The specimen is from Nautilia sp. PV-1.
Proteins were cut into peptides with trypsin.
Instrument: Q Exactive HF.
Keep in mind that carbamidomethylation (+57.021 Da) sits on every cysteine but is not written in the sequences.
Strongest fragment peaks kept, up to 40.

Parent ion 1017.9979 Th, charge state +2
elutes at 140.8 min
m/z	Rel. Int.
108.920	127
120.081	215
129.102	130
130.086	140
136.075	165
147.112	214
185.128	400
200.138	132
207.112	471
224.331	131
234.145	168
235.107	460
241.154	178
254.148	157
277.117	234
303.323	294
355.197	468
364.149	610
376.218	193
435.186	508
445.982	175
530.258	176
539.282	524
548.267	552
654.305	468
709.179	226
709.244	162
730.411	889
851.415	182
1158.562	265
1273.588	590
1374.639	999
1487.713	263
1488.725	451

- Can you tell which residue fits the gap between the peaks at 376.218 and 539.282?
  The gap is 163.064, which matches tyrosine (Y), residue mass 163.063.

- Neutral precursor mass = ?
  Mass (neutral) 2033.981 Da, computed as (m/z − 1.00728) × 2.

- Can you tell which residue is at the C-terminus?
  K, that is, lysine.

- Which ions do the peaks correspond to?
    147.112 y1 +K
  234.145 y2 +S
  376.218 y4 +AA
  539.282 y5 +Y
  654.305 y6 +D
  1158.562 y10
  1273.588 y11 +D
  1374.639 y12 +T
  1487.713 y13 +I
  185.128 b2 +IA
  548.267 b5 +SFE
  129.102 y1-H2O
  130.086 y1-NH3
  254.148 b3-H2O
  530.258 b5-H2O
  207.112 int(SF-CO)
  235.107 int(SF)
  277.117 int(FE)
  364.149 int(SFE)
  435.186 int(ASFE)
  120.081 immonium F
  136.075 immonium Y
  1488.725 y13 iso1

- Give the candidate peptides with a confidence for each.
  IASFEITDYDLIDYAASK
Confidence: 99%

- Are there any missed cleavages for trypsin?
  No.